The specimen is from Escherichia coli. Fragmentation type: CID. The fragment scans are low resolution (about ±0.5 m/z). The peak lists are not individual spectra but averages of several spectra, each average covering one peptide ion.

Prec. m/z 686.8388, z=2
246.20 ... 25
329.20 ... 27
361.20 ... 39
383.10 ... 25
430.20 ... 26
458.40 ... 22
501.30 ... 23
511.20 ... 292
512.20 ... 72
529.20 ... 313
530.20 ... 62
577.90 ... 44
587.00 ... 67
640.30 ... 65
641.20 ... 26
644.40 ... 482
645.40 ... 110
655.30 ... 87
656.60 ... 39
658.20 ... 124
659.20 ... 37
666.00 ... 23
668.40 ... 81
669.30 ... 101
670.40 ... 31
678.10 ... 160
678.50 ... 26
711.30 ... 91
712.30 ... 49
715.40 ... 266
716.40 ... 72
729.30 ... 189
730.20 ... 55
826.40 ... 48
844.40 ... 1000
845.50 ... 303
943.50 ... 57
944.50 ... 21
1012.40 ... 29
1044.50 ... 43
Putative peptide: AEQTVEAPSVDAR
Confidence: 0.99
Mods: none
Elemental formula: C56H93N17O23
Calculated mass: 1371.6630 Da
Matched intensity: 84%
Protein match: D-alanyl-D-alanine carboxypeptidase DacC (dacC, P08506)
Protein positions: 28-40
Stretches of unproven order: A1-E2, P8-V10, A12-R13
Explained peaks: y2 (246.20); b3 (329.20); y3 (361.20); b4 (430.20); a5 (501.30); b5-H2O (511.20); b5 (529.20); y11(2+) (587.00); b6-H2O (640.30); y6 (644.40); y6 isotope (645.40); b6 (658.20); b6 isotope (659.20); prec-H2O(2+) (678.10); b7-H2O (711.30); y7 (715.40); y7 isotope (716.40); b7 (729.30); b7 isotope (730.20); y8 (844.40); y8 isotope (845.50); y9 (943.50); y9 isotope (944.50); b10 (1012.40); y10 (1044.50)